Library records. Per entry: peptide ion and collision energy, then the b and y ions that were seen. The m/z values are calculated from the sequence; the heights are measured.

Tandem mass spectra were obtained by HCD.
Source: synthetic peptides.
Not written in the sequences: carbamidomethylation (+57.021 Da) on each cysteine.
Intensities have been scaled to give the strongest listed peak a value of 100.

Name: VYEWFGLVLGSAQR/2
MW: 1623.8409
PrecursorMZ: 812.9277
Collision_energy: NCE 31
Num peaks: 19
175.119 7 y1
263.139 39 b2
303.178 3 y2
374.215 6 y3
392.182 35 b3
461.247 10 y4
518.268 55 y5
578.261 9 b4
631.352 55 y6
725.329 5 b5
730.421 48 y7
782.351 3 b6
843.505 16 y8
895.435 7 b7
900.526 100 y9
994.503 4 b8
1047.595 72 y10
1233.674 32 y11
1362.716 16 y12

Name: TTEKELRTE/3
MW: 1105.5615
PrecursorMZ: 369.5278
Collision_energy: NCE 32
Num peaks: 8
148.060 11 y1
203.103 36 b2
249.108 10 y2
388.219 20 y6²⁺
405.209 29 y3
518.293 67 y4
647.336 100 y5
775.431 53 y6

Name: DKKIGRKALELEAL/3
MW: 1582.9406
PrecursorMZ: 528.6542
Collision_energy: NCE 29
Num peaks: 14
132.102 53 y1
203.139 40 y2
244.129 6 b2
372.224 3 b3
449.285 1 b8²⁺
505.827 4 b9²⁺
570.348 15 b10²⁺
606.869 2 y11²⁺
626.890 23 b11²⁺
670.917 6 y12²⁺
691.412 81 b12²⁺
698.431 1 b6
726.930 100 b13²⁺
1139.690 2 b10

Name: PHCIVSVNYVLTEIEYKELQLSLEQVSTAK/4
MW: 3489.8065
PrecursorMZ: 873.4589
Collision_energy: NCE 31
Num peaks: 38
147.113 25 y1
218.150 7 y2
235.119 38 b2
319.198 31 y3
395.150 20 b3
406.230 62 y4
454.226 57 b8²⁺
505.298 26 y5
508.234 26 b4
535.758 74 b9²⁺
585.292 36 b10²⁺
607.302 51 b5
633.357 39 y6
694.334 26 b6
756.879 8 b13²⁺
762.399 74 y7
763.393 25 b19³⁺
787.443 8 y14²⁺
793.403 30 b7
868.975 18 y15²⁺
875.483 43 y8
907.445 97 b8
933.496 16 y16²⁺
962.515 100 y9
990.038 26 y17²⁺
1054.560 11 y18²⁺
1070.509 77 b9
1075.599 48 y10
1088.043 21 b18²⁺
1105.083 23 y19²⁺
1144.585 13 b19²⁺
1161.626 38 y20²⁺
1169.577 41 b10
1203.658 31 y11
1208.615 10 b20²⁺
1282.661 10 b11
1316.742 21 y12
1445.785 18 y13